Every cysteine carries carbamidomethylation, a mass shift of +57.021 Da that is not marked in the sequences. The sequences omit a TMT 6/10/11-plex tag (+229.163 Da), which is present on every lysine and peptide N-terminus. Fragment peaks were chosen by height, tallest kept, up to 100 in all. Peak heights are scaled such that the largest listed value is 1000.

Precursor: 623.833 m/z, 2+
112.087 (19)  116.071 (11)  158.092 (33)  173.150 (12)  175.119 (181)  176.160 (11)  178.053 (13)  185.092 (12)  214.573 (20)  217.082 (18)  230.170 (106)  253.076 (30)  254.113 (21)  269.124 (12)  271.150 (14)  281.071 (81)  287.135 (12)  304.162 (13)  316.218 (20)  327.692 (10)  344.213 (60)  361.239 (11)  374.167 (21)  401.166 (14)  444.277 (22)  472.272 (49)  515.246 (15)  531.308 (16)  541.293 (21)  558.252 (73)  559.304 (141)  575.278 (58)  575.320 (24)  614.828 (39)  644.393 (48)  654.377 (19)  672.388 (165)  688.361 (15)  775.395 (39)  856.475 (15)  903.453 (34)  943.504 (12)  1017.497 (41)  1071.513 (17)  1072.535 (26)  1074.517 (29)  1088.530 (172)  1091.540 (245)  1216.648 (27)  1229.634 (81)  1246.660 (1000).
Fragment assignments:
ion	m/z
y1 +R	175.119
y2 +E	304.162
y5 +PSS	575.278
y6 +L	688.361
y7 +S	775.395
y8 +Q	903.453
b1 +N	344.213
b2 +Q	472.272
b3 +S	559.304
b4 +L	672.388
b6 +PS	856.475
b7 +S	943.504
y1-17	158.092
y2-17	287.135
y3-17	374.167
y5-17	558.252
b3-18	541.293
b4-18	654.377
a1	316.218
a2	444.277
a3	531.308
a4	644.393
parent-18^2	614.828
parent	1246.660
internal-PSSE	401.166
Imm-R-17	112.087
whole tag	230.170
Possible identities:
  NQSLPSSER	confident
Modified residues: only the fixed ones | Formula: C48[13C]4H88N15[15N]O19 | Calculated mass: 1245.6516 Da | Intensity explained: 70% | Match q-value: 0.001 | Source protein: Cell adhesion molecule CEACAM1 (CEACAM1, P13688) | Location: 363-371 | Measured neutral mass: 1245.651 Da

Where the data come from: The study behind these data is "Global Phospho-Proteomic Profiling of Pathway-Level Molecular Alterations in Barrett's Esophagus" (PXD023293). The sample under study is from Homo sapiens. Enzyme used for proteolysis: trypsin. Data were collected on Q Exactive HF-X. Where isotope peaks gave a fragment's charge, it was converted to its singly charged m/z.